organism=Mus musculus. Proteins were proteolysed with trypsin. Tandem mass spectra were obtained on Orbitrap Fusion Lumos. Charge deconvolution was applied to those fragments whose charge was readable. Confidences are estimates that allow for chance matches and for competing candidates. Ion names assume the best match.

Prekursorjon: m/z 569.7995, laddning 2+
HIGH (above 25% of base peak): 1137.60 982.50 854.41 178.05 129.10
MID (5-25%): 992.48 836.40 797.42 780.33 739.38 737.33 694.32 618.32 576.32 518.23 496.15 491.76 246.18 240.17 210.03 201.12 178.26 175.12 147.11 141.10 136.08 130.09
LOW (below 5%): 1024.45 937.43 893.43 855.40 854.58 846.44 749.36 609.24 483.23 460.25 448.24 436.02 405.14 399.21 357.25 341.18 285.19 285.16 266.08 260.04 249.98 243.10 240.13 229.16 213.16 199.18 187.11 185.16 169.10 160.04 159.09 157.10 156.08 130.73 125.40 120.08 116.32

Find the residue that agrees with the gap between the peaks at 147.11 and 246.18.
The distance between the peaks is 99.07, which fits the residue mass of valine (V), 99.07.

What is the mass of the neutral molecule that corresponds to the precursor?
Computed: 1137.584 Da. Method: (m/z − 1.00728) × 2.

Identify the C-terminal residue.
K, that is, lysine.

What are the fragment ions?
m/z 147.11: y1
m/z 246.18: y2
m/z 576.32: y5
m/z 739.38: y6
m/z 854.41: y7
m/z 982.50: y8
m/z 491.76: y8(2+)
m/z 157.10: b1
m/z 285.19: b2
m/z 780.33: b6
m/z 992.48: b8
m/z 130.09: y1-NH3
m/z 229.16: y2-NH3
m/z 836.40: y7-H2O
m/z 129.10: a1
m/z 185.16: int(IV-CO)
m/z 213.16: int(IV)
m/z 496.15: int(DYGC(cam))
m/z 136.08: imm Y

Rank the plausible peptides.
(cam)-VKDYGC(cam)IVK
Reliability: 85%
Other contenders: none

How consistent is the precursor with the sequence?
By calculation the m/z is 569.7999, which means an error of -0.7 ppm.

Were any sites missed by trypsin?
Missed sites: 1, after K2.

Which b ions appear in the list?
b1, b2, b6 and b8.